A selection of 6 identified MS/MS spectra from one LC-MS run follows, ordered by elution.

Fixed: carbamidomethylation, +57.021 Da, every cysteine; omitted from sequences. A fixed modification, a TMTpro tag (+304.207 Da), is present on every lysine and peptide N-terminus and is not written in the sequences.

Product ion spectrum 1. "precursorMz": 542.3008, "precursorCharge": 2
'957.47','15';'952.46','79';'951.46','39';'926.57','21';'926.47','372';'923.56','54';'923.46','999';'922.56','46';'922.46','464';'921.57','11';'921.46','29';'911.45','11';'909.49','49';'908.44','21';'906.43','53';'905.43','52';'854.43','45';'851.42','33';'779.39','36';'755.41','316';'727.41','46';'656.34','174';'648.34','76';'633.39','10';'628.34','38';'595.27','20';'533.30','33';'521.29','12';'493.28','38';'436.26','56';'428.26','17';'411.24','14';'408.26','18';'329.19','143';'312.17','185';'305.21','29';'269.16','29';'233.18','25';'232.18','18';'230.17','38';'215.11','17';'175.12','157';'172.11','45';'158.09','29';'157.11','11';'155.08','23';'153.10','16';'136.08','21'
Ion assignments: 175.12 is y1 +R, 329.19 is y3 +PG, 428.26 is y4 +V, 648.34 is y6 +GY, 436.26 is b1 +M, 493.28 is b2 +G, 656.34 is b3 +Y, 755.41 is b4 +V, 157.11 is y1-H2O, 158.09 is y1-NH3, 215.11 is y2-NH3, 312.17 is y3-NH3, 411.24 is y4-NH3, 408.26 is a1, 628.34 is a3, 727.41 is a4, 533.30 is p-H2O^2, 136.08 is imm(Y), 305.21 is intact tag
Ranking: {"MGYVPGR": "99%"}
Monoisotopic mass: 1082.5867 Da

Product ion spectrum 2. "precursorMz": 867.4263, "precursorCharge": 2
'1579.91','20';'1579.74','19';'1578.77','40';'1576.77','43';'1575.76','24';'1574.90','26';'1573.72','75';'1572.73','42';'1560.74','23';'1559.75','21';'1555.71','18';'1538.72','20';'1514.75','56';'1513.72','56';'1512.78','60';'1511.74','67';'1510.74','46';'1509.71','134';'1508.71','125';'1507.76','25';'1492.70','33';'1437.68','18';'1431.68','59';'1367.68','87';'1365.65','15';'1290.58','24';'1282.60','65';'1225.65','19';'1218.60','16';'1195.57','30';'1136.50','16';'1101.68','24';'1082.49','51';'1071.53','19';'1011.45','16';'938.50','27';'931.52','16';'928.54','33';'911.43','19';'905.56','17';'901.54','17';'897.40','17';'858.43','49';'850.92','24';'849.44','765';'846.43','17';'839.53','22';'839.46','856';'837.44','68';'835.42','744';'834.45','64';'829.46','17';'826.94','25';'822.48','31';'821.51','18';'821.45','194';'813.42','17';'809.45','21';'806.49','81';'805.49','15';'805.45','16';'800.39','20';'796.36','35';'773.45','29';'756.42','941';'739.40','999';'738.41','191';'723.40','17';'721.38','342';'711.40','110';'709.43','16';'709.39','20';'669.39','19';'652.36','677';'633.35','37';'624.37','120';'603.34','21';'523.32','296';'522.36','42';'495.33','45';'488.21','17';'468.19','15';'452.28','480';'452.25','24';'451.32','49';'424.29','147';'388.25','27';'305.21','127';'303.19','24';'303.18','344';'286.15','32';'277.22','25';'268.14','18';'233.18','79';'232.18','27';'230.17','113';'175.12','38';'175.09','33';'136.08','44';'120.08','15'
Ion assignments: 175.12 is y1 +R, 303.18 is y2 +Q, 796.36 is y7, 897.40 is y8 +T, 1011.45 is y9 +N, 1082.49 is y10 +A, 1195.57 is y11 +L, 1282.60 is y12 +S, 452.25 is b1 +M(+15.99), 652.36 is b3 +SL, 723.40 is b4 +A, 837.44 is b5 +N, 938.50 is b6 +T, 1431.68 is b11, 1559.75 is b12 +Q, 286.15 is y2-NH3, 488.21 is y4-NH3, 773.45 is b5-CH4SO, 931.52 is b7-CH4SO, 1367.68 is b11-CH4SO, 624.37 is a3, 809.45 is a5, 835.42 is p-CH4SO^2, 858.43 is p-H2O^2, 120.08 is imm(F), 305.21 is intact tag, 1560.74 is b12 M+1
Ranking: {"M(+15.99)SLANTGFSSDQR": "99%"}
Monoisotopic mass: 1732.8375 Da

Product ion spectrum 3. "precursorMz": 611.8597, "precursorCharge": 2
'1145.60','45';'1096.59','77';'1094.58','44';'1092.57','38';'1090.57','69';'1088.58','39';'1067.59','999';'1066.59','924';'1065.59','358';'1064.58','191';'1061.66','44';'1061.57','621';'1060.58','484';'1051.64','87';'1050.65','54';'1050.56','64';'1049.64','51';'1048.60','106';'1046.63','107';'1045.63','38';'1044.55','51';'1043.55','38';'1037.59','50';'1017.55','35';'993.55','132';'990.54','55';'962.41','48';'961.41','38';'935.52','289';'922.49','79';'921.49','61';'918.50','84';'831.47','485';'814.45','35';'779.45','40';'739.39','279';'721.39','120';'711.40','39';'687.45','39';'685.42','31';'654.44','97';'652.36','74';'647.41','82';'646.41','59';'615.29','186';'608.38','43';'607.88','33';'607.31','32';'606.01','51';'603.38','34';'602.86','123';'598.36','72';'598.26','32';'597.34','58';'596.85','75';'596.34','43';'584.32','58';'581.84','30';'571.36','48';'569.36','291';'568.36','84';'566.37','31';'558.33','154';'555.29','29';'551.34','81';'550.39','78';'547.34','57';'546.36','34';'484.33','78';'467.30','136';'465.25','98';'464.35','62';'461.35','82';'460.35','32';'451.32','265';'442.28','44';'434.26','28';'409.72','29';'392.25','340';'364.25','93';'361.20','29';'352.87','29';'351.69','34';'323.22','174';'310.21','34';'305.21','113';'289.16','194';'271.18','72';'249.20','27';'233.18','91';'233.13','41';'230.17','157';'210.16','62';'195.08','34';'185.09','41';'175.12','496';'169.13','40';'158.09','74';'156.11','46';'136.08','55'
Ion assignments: 175.12 is y1 +R, 484.33 is y4 +PVL, 571.36 is y5 +S, 831.47 is y7 +PY, 392.25 is b1 +S, 652.36 is b3 +PY, 739.39 is b4 +S, 935.52 is b6 +PV, 1048.60 is b7 +L, 158.09 is y1-NH3, 271.18 is y2-NH3, 467.30 is y4-NH3, 814.45 is y7-NH3, 721.39 is b4-H2O, 364.25 is a1, 711.40 is a4, 310.21 is internal PVL, 136.08 is imm(Y), 305.21 is intact tag
Ranking: {"SPYSPVLR": "90%"}
Monoisotopic mass: 1221.7042 Da

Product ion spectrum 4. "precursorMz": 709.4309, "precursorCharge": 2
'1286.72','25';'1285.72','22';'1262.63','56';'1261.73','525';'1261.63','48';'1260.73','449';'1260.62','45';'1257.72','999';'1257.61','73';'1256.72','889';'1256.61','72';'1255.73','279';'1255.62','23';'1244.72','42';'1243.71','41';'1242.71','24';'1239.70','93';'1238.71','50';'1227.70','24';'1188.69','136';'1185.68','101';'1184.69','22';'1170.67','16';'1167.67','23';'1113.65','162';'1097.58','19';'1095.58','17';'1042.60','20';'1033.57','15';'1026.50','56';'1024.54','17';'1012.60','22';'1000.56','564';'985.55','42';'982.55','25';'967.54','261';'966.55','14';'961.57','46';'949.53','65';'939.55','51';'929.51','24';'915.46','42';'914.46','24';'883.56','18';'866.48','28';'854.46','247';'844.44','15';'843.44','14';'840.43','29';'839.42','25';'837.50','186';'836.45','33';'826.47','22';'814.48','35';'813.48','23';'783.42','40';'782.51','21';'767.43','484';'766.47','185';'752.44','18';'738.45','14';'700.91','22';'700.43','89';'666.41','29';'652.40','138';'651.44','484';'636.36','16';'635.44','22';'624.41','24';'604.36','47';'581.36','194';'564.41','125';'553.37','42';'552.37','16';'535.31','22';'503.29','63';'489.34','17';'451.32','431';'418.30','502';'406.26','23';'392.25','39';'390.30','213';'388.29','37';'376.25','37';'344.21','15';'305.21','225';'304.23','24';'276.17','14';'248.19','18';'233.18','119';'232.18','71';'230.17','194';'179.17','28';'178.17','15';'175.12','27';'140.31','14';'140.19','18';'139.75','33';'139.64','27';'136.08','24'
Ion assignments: 451.32 is y1 +K, 564.41 is y2 +L, 651.44 is y3 +S, 766.47 is y4 +D, 837.50 is y5 +A, 1000.56 is y6 +Y, 418.30 is b1 +I, 581.36 is b2 +Y, 652.40 is b3 +A, 767.43 is b4 +D, 854.46 is b5 +S, 967.54 is b6 +L, 982.55 is y6-H2O, 836.45 is b5-H2O, 949.53 is b6-H2O, 390.30 is a1, 553.37 is a2, 624.41 is a3, 826.47 is a5, 939.55 is a6, 700.43 is p-H2O^2, 136.08 is imm(Y), 305.21 is intact tag
Ranking: {"IYADSLK": "85%", "other": "15%"}
Monoisotopic mass: 1416.8474 Da

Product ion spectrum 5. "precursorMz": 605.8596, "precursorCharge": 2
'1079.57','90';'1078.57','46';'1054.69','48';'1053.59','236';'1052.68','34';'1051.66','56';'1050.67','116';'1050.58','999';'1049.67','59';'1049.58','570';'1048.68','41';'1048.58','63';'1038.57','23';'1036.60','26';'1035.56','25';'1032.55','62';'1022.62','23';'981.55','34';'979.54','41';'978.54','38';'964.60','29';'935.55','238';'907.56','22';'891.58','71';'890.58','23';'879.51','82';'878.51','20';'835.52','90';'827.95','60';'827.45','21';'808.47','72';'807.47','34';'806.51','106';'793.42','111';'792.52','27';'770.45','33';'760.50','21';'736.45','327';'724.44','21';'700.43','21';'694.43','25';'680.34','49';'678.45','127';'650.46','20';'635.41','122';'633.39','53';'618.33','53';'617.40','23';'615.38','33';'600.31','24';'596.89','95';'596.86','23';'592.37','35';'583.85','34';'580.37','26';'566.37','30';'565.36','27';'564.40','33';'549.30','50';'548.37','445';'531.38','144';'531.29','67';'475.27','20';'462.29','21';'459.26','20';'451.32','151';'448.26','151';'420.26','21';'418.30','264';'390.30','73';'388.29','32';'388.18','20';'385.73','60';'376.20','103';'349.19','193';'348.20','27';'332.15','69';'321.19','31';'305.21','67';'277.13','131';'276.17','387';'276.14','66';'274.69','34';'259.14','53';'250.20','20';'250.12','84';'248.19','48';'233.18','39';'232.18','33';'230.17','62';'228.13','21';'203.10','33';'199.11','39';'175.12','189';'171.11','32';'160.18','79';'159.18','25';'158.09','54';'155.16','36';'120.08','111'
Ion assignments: 175.12 is y1 +R, 276.17 is y2 +T, 680.34 is y5 +FQE, 793.42 is y6 +L, 418.30 is b1 +I, 531.38 is b2 +L, 678.45 is b3 +F, 806.51 is b4 +Q, 935.55 is b5 +E, 1036.60 is b6 +T, 158.09 is y1-NH3, 259.14 is y2-NH3, 388.18 is y3-NH3, 390.30 is a1, 650.46 is a3, 907.56 is a5, 596.86 is p-H2O^2, 120.08 is imm(F), 305.21 is intact tag
Ranking: {"ILFQETR": "95%"}
Monoisotopic mass: 1209.7042 Da

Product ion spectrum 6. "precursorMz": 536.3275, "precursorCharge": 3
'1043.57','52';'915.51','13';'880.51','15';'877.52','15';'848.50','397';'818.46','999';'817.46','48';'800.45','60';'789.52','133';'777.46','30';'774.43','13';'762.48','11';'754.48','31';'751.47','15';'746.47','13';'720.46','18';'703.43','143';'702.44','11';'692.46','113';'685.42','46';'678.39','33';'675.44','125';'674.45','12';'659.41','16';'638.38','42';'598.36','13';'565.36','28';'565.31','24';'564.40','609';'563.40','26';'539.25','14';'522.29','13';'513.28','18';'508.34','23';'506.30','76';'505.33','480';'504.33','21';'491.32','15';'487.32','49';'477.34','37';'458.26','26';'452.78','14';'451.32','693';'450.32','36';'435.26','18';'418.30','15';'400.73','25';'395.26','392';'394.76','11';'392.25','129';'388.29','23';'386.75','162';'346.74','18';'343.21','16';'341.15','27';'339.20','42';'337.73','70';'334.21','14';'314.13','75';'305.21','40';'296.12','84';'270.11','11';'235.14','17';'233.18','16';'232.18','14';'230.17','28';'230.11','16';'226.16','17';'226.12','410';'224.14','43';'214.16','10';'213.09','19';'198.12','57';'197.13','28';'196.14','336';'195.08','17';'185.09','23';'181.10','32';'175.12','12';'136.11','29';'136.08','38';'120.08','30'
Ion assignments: 451.32 is y1 +K, 226.16 is y1^2, 564.40 is y2 +L, 692.46 is y3 +Q, 346.74 is y3^2, 789.52 is y4 +P, 395.26 is y4^2, 452.78 is y5^2 +D, 392.25 is b1 +S, 505.33 is b2 +L, 703.43 is b4 +PT, 818.46 is b5 +D, 915.51 is b6 +P, 1043.57 is b7 +Q, 674.45 is y3-H2O, 675.44 is y3-NH3, 386.75 is y4-NH3^2, 487.32 is b2-H2O, 685.42 is b4-H2O, 800.45 is b5-H2O, 477.34 is a2, 185.09 is internal DP-CO, 198.12 is internal PQ-CO, 213.09 is internal DP, 226.12 is internal PQ, 296.12 is internal PTD-H2O, 314.13 is internal PTD, 339.20 is internal PQL, 341.15 is internal DPQ, 539.25 is internal PTDPQ, 305.21 is intact tag
Ranking: {"SLPTDPQLK": "99%"}
Monoisotopic mass: 1605.9587 Da

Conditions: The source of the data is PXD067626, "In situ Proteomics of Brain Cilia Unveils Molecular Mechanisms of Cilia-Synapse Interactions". The analysed material came from Mus musculus. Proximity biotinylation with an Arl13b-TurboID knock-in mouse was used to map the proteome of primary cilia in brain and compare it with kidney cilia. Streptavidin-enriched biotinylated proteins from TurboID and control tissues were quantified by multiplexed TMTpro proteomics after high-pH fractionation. Sample conditions: extract: streptavidin-enriched biotinylated proteins; fraction: fraction 7. Proteins were cut into peptides with trypsin. Note that fragmentation was by HCD.